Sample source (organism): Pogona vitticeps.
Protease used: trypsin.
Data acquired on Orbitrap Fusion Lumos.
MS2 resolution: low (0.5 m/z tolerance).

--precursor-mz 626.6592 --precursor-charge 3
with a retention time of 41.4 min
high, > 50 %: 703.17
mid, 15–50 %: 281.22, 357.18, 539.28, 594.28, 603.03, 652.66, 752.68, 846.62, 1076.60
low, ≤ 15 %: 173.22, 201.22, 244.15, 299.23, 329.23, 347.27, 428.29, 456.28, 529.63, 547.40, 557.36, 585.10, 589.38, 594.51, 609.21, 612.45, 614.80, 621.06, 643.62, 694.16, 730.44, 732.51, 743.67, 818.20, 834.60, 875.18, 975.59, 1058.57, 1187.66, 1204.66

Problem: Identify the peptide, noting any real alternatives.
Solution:
#1 EGGMVTVQTENGKTVTVK, near certain, 99%

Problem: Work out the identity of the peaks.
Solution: 244.15 (b3) | 329.23 (y3-H2O) | 347.27 (y3) | 357.18 (b4-H2O) | 428.29 (y4-H2O) | 456.28 (b5-H2O) | 539.28 (y10^2+) | 547.40 (y5) | 557.36 (b6-H2O) | 603.03 (y11^2+) | 652.66 (y12^2+) | 694.16 (y13-H2O^2+) | 703.17 (y13^2+) | 732.51 (y7) | 752.68 (y14^2+) | 818.20 (y15^2+) | 846.62 (y8 or y16^2+) | 875.18 (y17^2+) | 975.59 (y9) | 1076.60 (y10) | 1187.66 (y11-NH3) | 1204.66 (y11)

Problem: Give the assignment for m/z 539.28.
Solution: The ion at m/z 539.28 is y10^2+, corresponding to the last 10 residues (TENGKTVTVK), charge 2+.

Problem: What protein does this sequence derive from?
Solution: Myosin-6 (LOC110087834, A0ABM5EJ37), residues 55 to 72.

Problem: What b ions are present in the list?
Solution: b3.